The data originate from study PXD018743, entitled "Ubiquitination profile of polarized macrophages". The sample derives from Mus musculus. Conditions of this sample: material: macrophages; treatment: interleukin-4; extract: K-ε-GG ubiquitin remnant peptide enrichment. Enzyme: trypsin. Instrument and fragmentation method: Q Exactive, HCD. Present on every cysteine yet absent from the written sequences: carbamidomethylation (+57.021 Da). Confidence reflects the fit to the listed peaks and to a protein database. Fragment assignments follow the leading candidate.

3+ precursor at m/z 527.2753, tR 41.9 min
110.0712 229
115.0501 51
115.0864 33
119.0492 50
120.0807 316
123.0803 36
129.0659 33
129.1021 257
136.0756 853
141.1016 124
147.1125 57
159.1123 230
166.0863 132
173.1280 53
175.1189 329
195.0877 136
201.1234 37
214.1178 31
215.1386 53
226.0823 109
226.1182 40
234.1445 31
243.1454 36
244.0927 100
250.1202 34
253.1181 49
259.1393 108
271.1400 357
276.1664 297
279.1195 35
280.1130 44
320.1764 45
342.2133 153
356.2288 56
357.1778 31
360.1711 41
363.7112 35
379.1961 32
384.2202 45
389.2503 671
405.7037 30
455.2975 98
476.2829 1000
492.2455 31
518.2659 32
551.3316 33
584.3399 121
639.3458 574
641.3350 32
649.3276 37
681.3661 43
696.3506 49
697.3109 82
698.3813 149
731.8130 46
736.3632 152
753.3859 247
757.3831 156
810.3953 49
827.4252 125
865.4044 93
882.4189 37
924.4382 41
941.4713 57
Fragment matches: 175.1189: y1+ | 276.1664: y2+ | 389.2503: y3+ | 476.2829: y4+ | 639.3458: y5+ | 320.1764: y5++ | 753.3859: y6+ | 342.2133: b2+ | 455.2975: b3+ | 584.3399: b4+ | 698.3813: b5+ | 827.4252: b6+ | 941.4713: b7+ | 259.1393: y2-NH3+ | 736.3632: y6-NH3+ | 865.4044: y7-NH3+ | 810.3953: b6-NH3+ | 405.7037: b6-NH3++ | 924.4382: b7-NH3+ | 173.1280: int(SL-CO) | 201.1234: int(SL) | 215.1386: int(LT) | 226.0823: int(EN-H2O) | 244.0927: int(EN) | 356.2288: int(K[GG]I) | 357.1778: int(IEN) | 136.0756: Y immonium
Suggested sequence: VK[GG]IENENYSLTR
ID confidence: very likely
Other candidates: K[GG]VIENENYSLTR - long shot
These differ by one swap of neighbours.
Modified residues: a diglycine remnant of ubiquitin on K2 | Formula: C67H110N20O24 | Precursor error: +2.5 ppm | Backbone bonds with an ion: 10 of 11 | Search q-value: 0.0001 | From protein: Schlafen family member 2 (Slfn2, Q9Z0I6) | Residues: 91-102 | Observed mass: 1578.804 Da | Stretches of unproven order: V1-K2